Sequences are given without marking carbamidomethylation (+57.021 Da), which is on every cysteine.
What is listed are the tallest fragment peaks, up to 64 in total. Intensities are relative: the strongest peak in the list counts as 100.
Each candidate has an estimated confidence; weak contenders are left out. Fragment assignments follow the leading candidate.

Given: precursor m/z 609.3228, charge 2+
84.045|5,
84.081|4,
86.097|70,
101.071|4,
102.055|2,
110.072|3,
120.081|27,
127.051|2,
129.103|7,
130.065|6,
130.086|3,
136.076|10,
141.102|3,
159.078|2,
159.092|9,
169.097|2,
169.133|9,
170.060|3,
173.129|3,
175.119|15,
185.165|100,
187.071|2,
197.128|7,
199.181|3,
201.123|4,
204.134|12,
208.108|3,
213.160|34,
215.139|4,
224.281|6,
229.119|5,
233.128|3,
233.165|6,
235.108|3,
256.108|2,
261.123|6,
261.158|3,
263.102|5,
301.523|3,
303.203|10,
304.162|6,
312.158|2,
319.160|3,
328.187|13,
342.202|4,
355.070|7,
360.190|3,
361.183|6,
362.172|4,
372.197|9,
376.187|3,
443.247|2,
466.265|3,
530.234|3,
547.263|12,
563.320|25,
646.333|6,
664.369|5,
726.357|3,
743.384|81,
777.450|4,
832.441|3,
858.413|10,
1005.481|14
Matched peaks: y(1) (175.119), y(2) (304.162), y(3) (361.183), y(4) (547.263), y(5) (646.333), y(6) (743.384), y(6)++ (372.197), y(7) (858.413), y(8) (1005.481), b(2) (213.160), y(4)-NH3 (530.234), y(6)-NH3 (726.357), a(2) (185.165), internal GE-CO (159.078), internal PV-CO (169.133), internal GE (187.071), internal PV (197.128), internal LF-CO (233.165), internal FD-CO (235.108), internal LF (261.158), internal FD (263.102), internal DPV (312.158), internal LFD (376.187), imm. E-H2O (84.045), imm. L/I (86.097), imm. E (102.055), imm. F (120.081), imm. W (159.092)
Ranking:
1. VLFDPVWGER (0.99)
Mods: none
Elemental formula: C58H84N14O15
Calculated mass: 1216.6241 Da
Mass error: +5.7 ppm
Matched intensity: 71%
Cleavages seen: 8 of 9
Protein: MBL fold metallo-hydrolase (OGH68_32950, A0ABY6IFJ5)
Residues: 119-128

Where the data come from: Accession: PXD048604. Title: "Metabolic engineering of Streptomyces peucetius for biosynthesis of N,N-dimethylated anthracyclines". The specimen is from Streptomyces peucetius subsp. caesius. enzyme=trypsin. Acquired on Q Exactive HF with HCD.